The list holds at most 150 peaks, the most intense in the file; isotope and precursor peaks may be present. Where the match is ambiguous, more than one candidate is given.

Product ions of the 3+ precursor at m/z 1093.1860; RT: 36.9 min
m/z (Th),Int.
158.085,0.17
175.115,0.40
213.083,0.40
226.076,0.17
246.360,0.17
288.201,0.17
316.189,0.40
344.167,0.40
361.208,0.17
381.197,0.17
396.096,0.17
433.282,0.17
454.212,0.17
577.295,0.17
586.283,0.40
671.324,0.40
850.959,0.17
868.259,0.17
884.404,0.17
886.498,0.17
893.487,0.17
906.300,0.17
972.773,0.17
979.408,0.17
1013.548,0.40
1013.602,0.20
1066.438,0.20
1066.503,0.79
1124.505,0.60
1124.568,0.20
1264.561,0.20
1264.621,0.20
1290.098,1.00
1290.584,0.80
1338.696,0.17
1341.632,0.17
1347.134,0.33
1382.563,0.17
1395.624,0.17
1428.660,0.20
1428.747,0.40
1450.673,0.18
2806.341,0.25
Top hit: [Acetyl]-STIQNLNAFDPFADTGDSEAQPTNYIHIR (90%)
Chemical formula: C143H213N39O50
Monoisotopic mass: 3276.5323 Da
Bond coverage: 7 of 28
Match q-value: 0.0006
Order taken from the database: S1-Q4, N7-D10, P11-D17, S18-Q21, P22-H27, I28-R29
Ions assigned: 1290.098: y(23)^2, 1066.503: y(19)^2, 213.083: b(2)-H2O, 316.189: a(3), 586.283: b(5), 1013.548: y(8), 1428.747: y(12), 2806.341: y(25), 1124.568: y(9)-NH3, 288.201: y(2)

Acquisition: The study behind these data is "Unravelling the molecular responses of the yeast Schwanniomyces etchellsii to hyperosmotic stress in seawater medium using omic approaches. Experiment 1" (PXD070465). Recorded for this sample: organism: Schwanniomyces etchellsii; strain: CECT 11406; material: yeast cells. Proteins were digested with trypsin. MS/MS acquired on TripleTOF 6600+.